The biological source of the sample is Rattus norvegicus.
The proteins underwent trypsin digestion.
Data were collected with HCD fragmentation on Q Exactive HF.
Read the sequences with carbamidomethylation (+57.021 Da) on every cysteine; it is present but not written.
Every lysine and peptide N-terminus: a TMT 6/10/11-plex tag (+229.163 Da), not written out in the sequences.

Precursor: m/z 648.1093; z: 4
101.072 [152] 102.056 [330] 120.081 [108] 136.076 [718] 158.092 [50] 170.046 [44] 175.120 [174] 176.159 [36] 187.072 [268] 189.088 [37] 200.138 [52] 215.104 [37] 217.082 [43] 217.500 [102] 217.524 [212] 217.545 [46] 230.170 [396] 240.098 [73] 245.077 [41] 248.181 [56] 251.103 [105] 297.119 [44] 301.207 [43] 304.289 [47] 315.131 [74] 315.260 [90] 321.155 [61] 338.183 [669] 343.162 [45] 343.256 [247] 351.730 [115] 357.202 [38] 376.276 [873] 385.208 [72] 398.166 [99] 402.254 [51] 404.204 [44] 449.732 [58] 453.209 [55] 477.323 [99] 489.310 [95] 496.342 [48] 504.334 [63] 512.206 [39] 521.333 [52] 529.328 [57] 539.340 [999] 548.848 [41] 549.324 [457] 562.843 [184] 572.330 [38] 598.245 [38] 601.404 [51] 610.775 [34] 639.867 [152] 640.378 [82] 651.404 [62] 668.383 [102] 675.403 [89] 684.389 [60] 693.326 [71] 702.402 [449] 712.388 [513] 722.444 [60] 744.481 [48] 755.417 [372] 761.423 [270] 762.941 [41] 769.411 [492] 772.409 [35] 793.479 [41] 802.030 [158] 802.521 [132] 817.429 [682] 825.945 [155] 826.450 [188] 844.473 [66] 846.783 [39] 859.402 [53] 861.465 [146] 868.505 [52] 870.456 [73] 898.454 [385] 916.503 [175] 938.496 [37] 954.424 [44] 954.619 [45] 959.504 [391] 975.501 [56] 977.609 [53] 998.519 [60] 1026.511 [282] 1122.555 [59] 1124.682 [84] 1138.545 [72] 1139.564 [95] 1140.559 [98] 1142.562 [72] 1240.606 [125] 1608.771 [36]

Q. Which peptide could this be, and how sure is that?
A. RLEHVIFPGAGDEAISEYK - 98%

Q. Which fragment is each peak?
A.
  539.340 y2
  376.276 y1
  136.076 Imm-Y
  817.429 b13-NH3²⁺
  230.170 intact tag
  755.417 y4
  102.056 Imm-E
  761.423 b12²⁺
  826.450 b13²⁺ M+1
  562.843 b7²⁺
  825.945 b13²⁺
  861.465 b14²⁺
  120.081 Imm-F
  668.383 y3
  398.166 PGAGD internal
  489.310 b6²⁺
  675.403 b10²⁺
  1124.682 b7
  977.609 b6
  521.333 y2-H2O
  868.505 y5
Apparently also in the isolation window: ATFYGEQVDYYK, 3+, precursor 648.01. Ions: b2 402.254, b3 549.324, y3 702.402, b4 712.388, b5 769.411, b6 898.454, y5 916.503, b7 1026.511, b9 1240.606